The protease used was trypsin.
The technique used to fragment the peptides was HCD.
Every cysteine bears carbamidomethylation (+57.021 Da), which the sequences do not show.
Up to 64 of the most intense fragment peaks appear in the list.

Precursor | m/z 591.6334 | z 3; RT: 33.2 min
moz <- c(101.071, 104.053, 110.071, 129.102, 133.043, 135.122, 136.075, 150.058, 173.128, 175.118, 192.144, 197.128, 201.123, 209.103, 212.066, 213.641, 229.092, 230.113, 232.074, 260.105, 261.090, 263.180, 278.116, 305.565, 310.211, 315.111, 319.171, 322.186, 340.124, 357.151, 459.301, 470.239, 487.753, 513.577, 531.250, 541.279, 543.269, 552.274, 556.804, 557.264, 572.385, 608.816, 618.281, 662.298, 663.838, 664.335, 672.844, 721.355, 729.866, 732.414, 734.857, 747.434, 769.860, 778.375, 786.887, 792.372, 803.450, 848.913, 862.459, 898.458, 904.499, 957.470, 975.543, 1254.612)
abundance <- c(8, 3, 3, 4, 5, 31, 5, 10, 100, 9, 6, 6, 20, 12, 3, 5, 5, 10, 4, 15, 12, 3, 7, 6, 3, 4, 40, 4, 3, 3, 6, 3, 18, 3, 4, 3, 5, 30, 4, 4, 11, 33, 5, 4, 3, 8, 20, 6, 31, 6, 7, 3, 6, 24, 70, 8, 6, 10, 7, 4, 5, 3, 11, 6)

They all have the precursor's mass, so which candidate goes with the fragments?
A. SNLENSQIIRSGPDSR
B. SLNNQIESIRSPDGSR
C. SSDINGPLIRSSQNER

Option B, SLNNQIESIRSPDGSR.

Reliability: confident, 99%
Annotated peaks: y1 (175.118) | y3 (319.171) | y5 (531.250) | y6 (618.281) | y9^2 (487.753) | y10^2 (552.274) | y11^2 (608.816) | y12^2 (672.844) | y13^2 (729.866) | y14^2 (786.887) | b2 (201.123) | b5 (557.264) | y9-NH3 (957.470) | y10-H2O^2 (543.269) | y12-H2O^2 (663.838) | y12-NH3^2 (664.335) | y13-NH3^2 (721.355) | y14-NH3^2 (778.375) | a2 (173.128) | int(NN) (229.092) | int(NNQ) (357.151) | immonium Q (101.071)